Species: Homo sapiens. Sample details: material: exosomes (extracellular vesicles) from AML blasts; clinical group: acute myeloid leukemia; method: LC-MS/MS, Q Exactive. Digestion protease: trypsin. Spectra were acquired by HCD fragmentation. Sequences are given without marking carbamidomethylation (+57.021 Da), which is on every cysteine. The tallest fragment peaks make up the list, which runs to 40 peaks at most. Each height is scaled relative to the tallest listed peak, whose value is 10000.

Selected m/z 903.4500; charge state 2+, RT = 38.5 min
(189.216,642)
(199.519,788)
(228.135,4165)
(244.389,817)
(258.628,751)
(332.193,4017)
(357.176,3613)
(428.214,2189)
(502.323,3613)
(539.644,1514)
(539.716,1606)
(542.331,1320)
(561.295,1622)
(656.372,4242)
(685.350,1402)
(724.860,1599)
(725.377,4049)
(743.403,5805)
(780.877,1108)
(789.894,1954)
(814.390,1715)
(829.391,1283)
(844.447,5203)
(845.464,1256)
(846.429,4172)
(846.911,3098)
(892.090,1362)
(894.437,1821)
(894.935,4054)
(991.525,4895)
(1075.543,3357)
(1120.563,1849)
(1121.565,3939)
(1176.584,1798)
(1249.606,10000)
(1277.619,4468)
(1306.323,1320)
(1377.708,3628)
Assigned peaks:
- y12, 1249.606
- y8, 743.403
- y9, 844.447
- y10, 991.525
- y7, 656.372
- b2, 228.135
- precursor-NH3²⁺+i, 894.935
- y3, 332.193
- y11+i, 1121.565
- y13, 1377.708
- b3, 357.176
- b4, 428.214
- y11, 1120.563
- precursor-NH3²⁺, 894.437
- b7, 814.390
- b6, 685.350
- y5, 542.331
- y15-NH3²⁺, 780.877
Suggested sequence: LNEAKEEFTSGGPLGQK via the M+1 peak
Chance of being right: 90%
Mods: none; Formula: C78H125N21O28; Theoretical neutral mass: 1803.9003 Da; Cleavages seen: 11 of 16; Protein match: Platelet-activating factor acetylhydrolase IB subunit beta (PAFAH1B1, P43034); Species: Homo sapiens; Observed mass: 1804.885 Da (M+1 peak)